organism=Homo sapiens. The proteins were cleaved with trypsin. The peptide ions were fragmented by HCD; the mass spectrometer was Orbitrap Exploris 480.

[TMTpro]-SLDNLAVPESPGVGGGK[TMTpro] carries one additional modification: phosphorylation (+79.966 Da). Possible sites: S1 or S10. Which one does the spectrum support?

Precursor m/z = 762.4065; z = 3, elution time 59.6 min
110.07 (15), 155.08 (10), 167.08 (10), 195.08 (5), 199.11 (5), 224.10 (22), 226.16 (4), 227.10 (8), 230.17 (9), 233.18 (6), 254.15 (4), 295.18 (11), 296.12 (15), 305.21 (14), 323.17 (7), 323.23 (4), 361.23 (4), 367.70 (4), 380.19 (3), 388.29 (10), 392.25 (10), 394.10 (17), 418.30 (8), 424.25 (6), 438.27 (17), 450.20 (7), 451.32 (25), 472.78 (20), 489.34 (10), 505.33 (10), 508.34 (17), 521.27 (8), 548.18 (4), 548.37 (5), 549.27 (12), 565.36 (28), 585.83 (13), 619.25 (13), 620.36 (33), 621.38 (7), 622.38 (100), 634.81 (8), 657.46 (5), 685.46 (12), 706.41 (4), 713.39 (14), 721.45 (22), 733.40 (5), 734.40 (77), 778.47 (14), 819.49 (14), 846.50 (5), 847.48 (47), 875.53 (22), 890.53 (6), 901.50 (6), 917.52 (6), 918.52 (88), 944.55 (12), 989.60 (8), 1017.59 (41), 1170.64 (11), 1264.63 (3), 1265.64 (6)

Site: S10. Peptide: [TMTpro]-SLDNLAVPES[Phospho]PGVGGGK[TMTpro]. A modification at S10 accounts for b4+ at 734.40, b5+ at 847.48 and b6+ at 918.52, whereas one at S1 does not.

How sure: 0.99
Identified fragments: y4+ 622.38, b6+ 918.52, b4+ 734.40, b5+ 847.48, b7+ 1017.59, b3+ 620.36, y3+ 565.36, y1+ 451.32, y7+ 875.53, y5+ 721.45, y8-H3PO4++ 472.78, y2+ 508.34, int. PES[Phospho] 394.10, y7++ 438.27, a5+ 819.49, intact tag 305.21, y6+ 778.47, y10-H3PO4++ 585.83, y8-H3PO4+ 944.55, y10-H3PO4+ 1170.64, b1+ 392.25, b2+ 505.33, int. PG 155.08, a7+ 989.60, int. PE 227.10, y10++ 634.81, a6+ 890.53, b6-NH3+ 901.50, int. PE-CO 199.11, y5++ 361.23, int. PES[Phospho]PG 548.18, a4+ 706.41, int. PGV 254.15